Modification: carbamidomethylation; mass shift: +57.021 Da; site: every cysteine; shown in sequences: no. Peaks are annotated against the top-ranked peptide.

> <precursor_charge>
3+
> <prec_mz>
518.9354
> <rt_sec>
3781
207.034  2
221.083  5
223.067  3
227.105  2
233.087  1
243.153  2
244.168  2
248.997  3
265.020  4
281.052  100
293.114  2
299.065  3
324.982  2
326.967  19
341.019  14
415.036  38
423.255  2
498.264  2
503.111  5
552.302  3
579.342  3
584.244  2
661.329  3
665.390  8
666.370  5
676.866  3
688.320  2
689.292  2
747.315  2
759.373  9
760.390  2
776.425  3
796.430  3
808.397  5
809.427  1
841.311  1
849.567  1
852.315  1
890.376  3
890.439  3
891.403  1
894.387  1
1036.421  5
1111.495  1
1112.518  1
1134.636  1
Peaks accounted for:
423.26: y3
552.30: y4
665.39: y5
796.43: y6
676.87: y11^2+
688.32: b6
759.37: b7
Peptide: AMLKEDAMLEYLK
Confidence: 90%
Alternative assignments: -
Error: +0.7 ppm
Explained intensity: 10%
Measured neutral mass: 1553.784 Da
Order not fixed by the main ion series: A1-M2, L3-D6, Y11-K13

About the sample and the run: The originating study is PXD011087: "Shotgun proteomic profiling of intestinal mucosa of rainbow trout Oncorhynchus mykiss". The sample comes from Oncorhynchus mykiss. Proteins were cut into peptides with trypsin. The peptides were measured on TripleTOF 5600.